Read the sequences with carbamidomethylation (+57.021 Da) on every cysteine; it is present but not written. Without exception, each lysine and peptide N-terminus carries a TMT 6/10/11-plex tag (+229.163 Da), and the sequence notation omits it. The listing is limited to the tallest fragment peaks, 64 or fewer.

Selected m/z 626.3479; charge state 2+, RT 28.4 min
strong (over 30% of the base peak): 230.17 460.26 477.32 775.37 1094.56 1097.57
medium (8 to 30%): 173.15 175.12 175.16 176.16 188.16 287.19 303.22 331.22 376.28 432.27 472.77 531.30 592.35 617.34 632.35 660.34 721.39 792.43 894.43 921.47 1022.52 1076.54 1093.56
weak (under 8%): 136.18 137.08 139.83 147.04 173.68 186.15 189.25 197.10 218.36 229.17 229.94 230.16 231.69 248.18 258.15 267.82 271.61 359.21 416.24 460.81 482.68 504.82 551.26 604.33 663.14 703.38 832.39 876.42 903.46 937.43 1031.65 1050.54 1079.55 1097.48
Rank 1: TEAEDTK
Match confidence: 99%
Mods: only the fixed ones
Formula: C47[13C]8H92N10[15N]2O20
Intensity explained: 60%
Source protein: Neurofilament heavy polypeptide (Nefh, P19246)
Residues: 990-996
Peak labels: tag ion = 230.17, y2 = 477.32, b5 = 775.37, b2 = 460.26, y1 = 376.28, b1 = 331.22, b4 = 660.34, b3 = 531.30, y4 = 721.39, y5 = 792.43, a1 = 303.22, y3 = 592.35, y6 = 921.47, a2 = 432.27, p-H2O^2 = 617.34, a4 = 632.35, b6 = 876.42, y4-H2O = 703.38, y6-H2O = 903.46

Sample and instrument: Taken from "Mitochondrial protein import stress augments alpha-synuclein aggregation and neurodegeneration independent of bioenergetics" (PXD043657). The biological material was derived from Mus musculus. Sample details: material: spinal cord, Triton X-100 insoluble fraction; extract: 0.5% Triton X-100 insoluble fraction. Protein cleavage by trypsin. Run on Orbitrap Fusion Lumos.